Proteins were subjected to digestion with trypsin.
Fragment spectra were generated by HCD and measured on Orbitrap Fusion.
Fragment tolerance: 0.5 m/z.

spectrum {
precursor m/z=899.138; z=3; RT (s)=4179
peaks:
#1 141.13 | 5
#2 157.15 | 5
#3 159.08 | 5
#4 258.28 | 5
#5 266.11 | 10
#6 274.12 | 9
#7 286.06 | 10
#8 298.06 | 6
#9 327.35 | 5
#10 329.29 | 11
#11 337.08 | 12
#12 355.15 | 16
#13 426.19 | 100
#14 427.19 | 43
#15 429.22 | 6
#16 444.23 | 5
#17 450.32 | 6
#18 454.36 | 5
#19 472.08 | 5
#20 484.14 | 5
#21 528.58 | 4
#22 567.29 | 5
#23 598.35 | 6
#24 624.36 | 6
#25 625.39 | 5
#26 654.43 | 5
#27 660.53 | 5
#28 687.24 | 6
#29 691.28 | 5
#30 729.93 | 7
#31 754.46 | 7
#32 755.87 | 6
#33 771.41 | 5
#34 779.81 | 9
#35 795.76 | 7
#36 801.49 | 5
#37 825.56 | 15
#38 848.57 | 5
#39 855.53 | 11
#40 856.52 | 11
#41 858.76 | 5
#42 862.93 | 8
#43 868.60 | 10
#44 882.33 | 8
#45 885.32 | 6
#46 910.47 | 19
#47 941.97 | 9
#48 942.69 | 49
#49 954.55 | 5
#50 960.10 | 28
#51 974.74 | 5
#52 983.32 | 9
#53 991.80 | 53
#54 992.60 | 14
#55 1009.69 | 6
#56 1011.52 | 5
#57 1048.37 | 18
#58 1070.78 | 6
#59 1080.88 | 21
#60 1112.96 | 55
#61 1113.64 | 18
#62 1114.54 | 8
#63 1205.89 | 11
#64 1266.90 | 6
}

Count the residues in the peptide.
It has 25 residues.

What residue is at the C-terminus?
Arginine, R.

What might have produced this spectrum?
VGESVEIVGIRPTTTTTVTGVEM[+15.9949]FR
Match confidence: confident
Runners-up: -

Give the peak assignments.
y4 598.35
y6 754.46
y7 855.53
y8 954.55
y17^2+ 941.97
y18^2+ 991.80
y19^2+ 1048.37
y20^2+ 1112.96
y22^2+ 1205.89
b3 286.06
b5 472.08
b10 983.32
b4-H2O 355.15
a5 444.23

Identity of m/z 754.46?
mz=754.46; ion=y6; description=the last 6 residues (GVEMFR), charge 1+